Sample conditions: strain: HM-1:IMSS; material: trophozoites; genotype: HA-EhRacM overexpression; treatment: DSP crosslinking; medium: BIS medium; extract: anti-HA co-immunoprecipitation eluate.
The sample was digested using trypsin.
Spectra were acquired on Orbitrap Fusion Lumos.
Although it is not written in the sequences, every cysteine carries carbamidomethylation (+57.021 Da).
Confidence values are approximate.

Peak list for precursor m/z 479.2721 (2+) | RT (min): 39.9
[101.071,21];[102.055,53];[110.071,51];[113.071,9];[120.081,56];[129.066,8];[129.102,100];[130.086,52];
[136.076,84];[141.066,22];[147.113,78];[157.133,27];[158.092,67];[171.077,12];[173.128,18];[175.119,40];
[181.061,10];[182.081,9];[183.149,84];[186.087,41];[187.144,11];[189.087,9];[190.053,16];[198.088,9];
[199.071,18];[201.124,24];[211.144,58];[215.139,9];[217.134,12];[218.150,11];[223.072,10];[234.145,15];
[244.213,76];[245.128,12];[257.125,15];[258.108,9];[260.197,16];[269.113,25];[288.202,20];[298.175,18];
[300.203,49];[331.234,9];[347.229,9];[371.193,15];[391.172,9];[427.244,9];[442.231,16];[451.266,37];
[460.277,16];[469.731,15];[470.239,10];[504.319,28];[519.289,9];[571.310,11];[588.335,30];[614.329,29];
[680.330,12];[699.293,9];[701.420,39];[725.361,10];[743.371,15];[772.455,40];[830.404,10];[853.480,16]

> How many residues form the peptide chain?
Its length is 9 residues.

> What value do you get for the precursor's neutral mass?
With 1.00728 as the proton mass, (m/z − 1.00728) × 2 = 956.530 Da.

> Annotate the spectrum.
imm Q (101.07); imm E (102.06); y1-H2O (129.10); y1-NH3 (130.09); y1 (147.11); a2 (158.09); b2 (186.09); y2-NH3 (201.12); y2 (218.15); b3 (257.13); y3 (331.23); internal IQE (371.19); internal AIQE (442.23); y4 (460.28); y5-NH3 (571.31); y5 (588.34); y6 (701.42); y7 (772.46)

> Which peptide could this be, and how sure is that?
NAAIQELAK
Certainty: firm, 99%
Looks chimeric with: ESEYYIR (2+, m/z 480.23): y1 (175.12); y2 (288.20); y3 (451.27); y4 (614.33); y5 (743.37); y6 (830.40)